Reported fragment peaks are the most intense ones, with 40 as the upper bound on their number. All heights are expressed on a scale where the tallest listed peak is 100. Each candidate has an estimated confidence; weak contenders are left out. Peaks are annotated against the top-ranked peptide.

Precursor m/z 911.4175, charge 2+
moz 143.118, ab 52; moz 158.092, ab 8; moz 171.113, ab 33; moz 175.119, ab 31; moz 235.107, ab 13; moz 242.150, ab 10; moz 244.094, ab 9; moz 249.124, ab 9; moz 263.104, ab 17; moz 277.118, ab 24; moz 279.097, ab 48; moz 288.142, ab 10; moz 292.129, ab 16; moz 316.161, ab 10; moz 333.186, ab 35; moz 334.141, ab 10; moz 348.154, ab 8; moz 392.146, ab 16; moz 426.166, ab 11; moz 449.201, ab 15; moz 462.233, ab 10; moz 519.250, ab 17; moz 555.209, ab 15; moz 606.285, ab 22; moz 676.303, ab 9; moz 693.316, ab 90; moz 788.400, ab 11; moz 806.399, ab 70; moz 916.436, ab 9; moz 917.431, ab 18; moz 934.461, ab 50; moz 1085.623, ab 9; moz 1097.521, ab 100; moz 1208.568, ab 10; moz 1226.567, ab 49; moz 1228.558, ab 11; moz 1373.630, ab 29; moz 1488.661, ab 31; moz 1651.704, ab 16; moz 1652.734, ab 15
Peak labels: 143.118 a(2), 158.092 y(1)-NH3, 171.113 b(2), 175.119 y(1), 235.107 int DF-CO, 242.150 int QL, 244.094 int GEG, 249.124 int FE-CO, 263.104 int DF, 277.118 int FE, 279.097 int YD, 292.129 int YQ, 316.161 b(3)-H2O, 333.186 y(3), 392.146 int DFE, 426.166 int YDF, 449.201 b(4), 462.233 y(4), 519.250 y(5), 555.209 int YDFE, 606.285 y(6), 693.316 y(7), 788.400 y(8)-H2O, 806.399 y(8), 916.436 y(9)-H2O, 917.431 y(9)-NH3, 934.461 y(9), 1097.521 y(10), 1208.568 y(11)-H2O, 1226.567 y(11), 1373.630 y(12), 1488.661 y(13), 1651.704 y(14)
Best hit: AVYDFEYQLSSGEGTR
Certainty: 0.99
Modifications: none | Molecular formula: C80H116N20O29 | Precursor error: -0.7 ppm | Explained intensity: 93% | Protein: Cofilin (MMYC01_201386, A0A175WC85) | Position in protein: 76-91 | Stretches of unproven order: A1-V2, G14-T15

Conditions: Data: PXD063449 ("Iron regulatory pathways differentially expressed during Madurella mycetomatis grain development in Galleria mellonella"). Species: Madurella mycetomatis. Mycelia grown 7 days in iron-deplete medium, ground in liquid nitrogen, SDS lysis, FASP tryptic digest; 250 ng peptides on Dionex RSLCnano with Q Exactive, 2 h 13 min gradient, Top15 DDA; Proteome Discoverer search. Sample details: strain: MM55; material: mycelia; treatment: iron limitation; time: 7 days; medium: iron-deplete yeast nitrogen base with glucose and glutamine, pH 6.5; extract: SDS lysate, FASP tryptic digest. Protease: trypsin. Acquired on Q Exactive with HCD.